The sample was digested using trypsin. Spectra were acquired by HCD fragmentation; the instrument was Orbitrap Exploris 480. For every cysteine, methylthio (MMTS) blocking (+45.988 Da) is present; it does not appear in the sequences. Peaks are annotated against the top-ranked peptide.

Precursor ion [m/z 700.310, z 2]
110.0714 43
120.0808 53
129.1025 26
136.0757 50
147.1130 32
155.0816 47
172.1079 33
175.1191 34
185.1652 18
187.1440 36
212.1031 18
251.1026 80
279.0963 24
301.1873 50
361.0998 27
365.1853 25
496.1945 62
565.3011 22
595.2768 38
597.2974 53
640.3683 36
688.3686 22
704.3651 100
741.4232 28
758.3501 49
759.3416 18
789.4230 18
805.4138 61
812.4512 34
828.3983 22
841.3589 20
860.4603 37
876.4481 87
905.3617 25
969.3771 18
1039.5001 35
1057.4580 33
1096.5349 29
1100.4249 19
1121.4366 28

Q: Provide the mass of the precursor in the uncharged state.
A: It comes to 1398.605 Da, via (m/z − 1.00728) × 2.

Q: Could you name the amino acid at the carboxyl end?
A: Lysine, i.e. K.

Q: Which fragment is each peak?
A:
147.1130	y1 +K
365.1853	y3 +AM[+15.9949]
704.3651	y6 +PLE
805.4138	y7 +T
876.4481	y8 +A
1096.5349	y10 +GY
597.2974	y11(2+) +P
361.0998	b4
129.1025	y1-H2O
301.1873	y3-CH4SO
640.3683	y6-CH4SO
812.4512	y8-CH4SO
565.3011	y11-CH4SO(2+)
212.1031	GPG internal
136.0757	immonium Y

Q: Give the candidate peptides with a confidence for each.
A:
  CGPGYATPLEAM[+15.9949]K (near certain)

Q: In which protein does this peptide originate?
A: Methanethiol oxidase (Selenbp1, Q8VIF7), residues 8 to 20.

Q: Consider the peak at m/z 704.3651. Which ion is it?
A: The signal at m/z 704.3651 corresponds to y6, namely the last 6 residues (PLEAMK), charge 1+.

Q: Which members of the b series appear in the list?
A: b4.

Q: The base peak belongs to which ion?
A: The ion y6 gives the peak at m/z 704.3651; it corresponds to the last 6 residues (PLEAMK), charge 1+.